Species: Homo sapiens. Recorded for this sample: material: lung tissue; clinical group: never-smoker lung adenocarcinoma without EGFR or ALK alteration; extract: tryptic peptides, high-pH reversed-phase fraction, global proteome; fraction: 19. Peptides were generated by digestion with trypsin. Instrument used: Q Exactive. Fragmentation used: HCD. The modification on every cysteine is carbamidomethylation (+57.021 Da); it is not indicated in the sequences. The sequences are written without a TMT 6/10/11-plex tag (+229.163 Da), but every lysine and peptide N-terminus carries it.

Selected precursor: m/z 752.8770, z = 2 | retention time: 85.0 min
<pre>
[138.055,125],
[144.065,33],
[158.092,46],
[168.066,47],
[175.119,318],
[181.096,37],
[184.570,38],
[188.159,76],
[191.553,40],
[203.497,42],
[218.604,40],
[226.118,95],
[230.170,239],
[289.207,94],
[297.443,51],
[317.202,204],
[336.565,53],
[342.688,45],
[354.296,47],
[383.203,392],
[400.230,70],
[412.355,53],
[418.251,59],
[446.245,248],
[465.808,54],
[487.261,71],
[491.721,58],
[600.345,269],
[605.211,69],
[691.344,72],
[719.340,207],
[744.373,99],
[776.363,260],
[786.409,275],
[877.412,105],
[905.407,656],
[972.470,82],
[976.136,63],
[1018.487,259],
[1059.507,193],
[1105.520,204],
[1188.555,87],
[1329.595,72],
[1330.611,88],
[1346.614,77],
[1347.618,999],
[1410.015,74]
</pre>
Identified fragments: 175.119 is y1; 400.230 is y3; 487.261 is y4; 600.345 is y5; 786.409 is y7; 972.470 is y9; 1059.507 is y10; 1188.555 is y11; 317.202 is b1; 446.245 is b2; 719.340 is b5; 776.363 is b6; 905.407 is b7; 1018.487 is b8; 1105.520 is b9; 158.092 is y1-NH3; 383.203 is y3-NH3; 289.207 is a1; 418.251 is a2; 691.344 is a5; 877.412 is a7; 226.118 is int. PQ; 230.170 is cleaved tag
ID: SESGEGEISPQR
Estimated confidence: 99%
Modifications: only the fixed ones
Chemical formula: C58[13C]4H102N17[15N]O25
Mass error: +1.8 ppm
Bond coverage: 9 of 11
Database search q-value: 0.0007
From protein: LIM domain only protein 7 (LMO7, Q8WWI1)
Protein's organism: Homo sapiens
Observed mass: 1503.739 Da
Peptide ends: one end was not made by the enzyme